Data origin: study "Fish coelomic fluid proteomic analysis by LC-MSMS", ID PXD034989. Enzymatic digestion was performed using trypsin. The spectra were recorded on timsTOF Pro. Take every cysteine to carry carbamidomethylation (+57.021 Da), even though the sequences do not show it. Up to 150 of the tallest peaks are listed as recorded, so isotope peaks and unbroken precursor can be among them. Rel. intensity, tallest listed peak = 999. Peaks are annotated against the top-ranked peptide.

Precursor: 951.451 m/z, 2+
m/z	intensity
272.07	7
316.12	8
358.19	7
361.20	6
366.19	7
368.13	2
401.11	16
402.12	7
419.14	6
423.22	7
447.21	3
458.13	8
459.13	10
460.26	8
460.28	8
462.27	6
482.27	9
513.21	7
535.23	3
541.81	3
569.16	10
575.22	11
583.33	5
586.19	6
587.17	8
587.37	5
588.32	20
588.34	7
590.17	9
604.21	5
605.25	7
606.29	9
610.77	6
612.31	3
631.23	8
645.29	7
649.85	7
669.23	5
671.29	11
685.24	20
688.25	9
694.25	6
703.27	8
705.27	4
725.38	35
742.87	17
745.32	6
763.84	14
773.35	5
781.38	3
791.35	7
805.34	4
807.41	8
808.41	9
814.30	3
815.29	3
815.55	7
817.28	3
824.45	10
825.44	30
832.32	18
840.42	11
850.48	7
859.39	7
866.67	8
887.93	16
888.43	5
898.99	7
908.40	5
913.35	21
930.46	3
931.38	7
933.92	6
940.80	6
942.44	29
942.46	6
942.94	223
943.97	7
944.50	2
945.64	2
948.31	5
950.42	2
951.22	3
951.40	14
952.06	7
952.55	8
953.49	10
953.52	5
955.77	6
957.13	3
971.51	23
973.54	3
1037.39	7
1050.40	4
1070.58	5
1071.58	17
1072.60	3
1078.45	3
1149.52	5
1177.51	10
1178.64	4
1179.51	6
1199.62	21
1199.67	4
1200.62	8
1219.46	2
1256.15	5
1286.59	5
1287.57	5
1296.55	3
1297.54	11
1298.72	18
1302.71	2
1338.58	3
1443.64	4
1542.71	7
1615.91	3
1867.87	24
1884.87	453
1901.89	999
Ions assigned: y2 +WR 361.20 | y3 +V 460.26 | y4 +Q 588.32 | y5 +H 725.38 | y6 +V 824.45 | y7 +F 971.51 | y8 +V 1070.58 | y9 +E 1199.62 | y10 +V 1298.72 | y10^2 649.85 | y12^2 +GE 742.87 | y13^2 +E 807.41 | b6 703.27 | b7 +E 832.32 | b8 +V 931.38 | b9 +F 1078.45 | b10 +V 1177.51 | b2-NH3 272.07 | b3-NH3 401.11 | b4-NH3 458.13 | b5-H2O 586.19 | b5-NH3 587.17 | b7-H2O 814.30 | b7-NH3 815.29 | b8-H2O 913.35 | b11-H2O 1296.55 | b11-NH3 1297.54 | a10 1149.52 | parent-H2O^2 942.44 | parent-NH3^2 942.94 | parent 1901.89 | y9 13C 1200.62
Shortlist:
* QCEGEVEVFVHQVWR (prob. 0.99)
Modifications: only the fixed ones | Theoretical neutral mass: 1900.8890 Da | Matched intensity: 60% | Bond coverage: 11 of 14 | Protein match: Scavenger receptor cysteine-rich type 1 protein M130-like (LOC109079764, A0A9Q9WYX2) | Protein positions: 547-561 | Measured neutral mass: 1900.887 Da | Residues the ladder does not order: Q1-C2, G4-E5, W14-R15